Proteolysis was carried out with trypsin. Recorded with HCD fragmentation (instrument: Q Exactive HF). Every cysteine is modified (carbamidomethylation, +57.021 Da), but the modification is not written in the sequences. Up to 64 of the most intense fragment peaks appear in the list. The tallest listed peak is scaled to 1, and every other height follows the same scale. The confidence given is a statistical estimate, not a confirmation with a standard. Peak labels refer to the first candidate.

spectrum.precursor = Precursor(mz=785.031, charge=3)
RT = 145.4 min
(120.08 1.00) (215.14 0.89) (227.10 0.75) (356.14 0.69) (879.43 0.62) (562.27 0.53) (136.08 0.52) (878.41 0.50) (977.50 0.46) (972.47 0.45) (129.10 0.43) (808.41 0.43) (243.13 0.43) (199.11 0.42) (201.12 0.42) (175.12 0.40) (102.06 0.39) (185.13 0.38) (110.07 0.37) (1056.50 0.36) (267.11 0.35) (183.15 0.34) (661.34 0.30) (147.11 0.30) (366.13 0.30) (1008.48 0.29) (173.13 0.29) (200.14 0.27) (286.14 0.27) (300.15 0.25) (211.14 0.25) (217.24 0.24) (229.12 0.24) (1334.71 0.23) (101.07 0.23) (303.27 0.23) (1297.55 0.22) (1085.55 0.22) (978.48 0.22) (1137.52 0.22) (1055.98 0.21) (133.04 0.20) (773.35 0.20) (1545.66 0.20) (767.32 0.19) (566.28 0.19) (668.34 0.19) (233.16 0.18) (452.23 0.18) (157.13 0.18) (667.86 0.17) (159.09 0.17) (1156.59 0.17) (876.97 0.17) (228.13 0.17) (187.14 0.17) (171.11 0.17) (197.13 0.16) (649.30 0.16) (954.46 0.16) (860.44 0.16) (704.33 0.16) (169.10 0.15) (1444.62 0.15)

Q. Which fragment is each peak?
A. immonium E 102.06 | immonium H 110.07 | immonium F 120.08 | immonium C(cam) 133.04 | immonium Y 136.08 | y(1) 175.12 | a(2) 215.14 | b(2) 243.13 | internal EPE 356.14 | y(4) 562.27 | internal PEEPI 566.28 | y(5) 661.34 | y(12)++ 773.35 | b(7) 808.41 | y(14)++ 878.41 | y(7) 879.43 | y(8) 1008.48 | y(17)++ 1055.98 | y(9) 1137.52 | y(10) 1297.55 | y(11) 1444.62 | b(13) 1545.66

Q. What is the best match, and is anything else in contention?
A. IEPEEPITFCEEAFVSHYR
Certainty: very strong
Alternatives: none

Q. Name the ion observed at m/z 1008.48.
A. At m/z 1008.48: y(8), corresponding to the last 8 residues (EAFVSHYR), charge 1+.

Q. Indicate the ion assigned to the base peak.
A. The signal at m/z 120.08 corresponds to immonium F, namely the immonium ion of phenylalanine.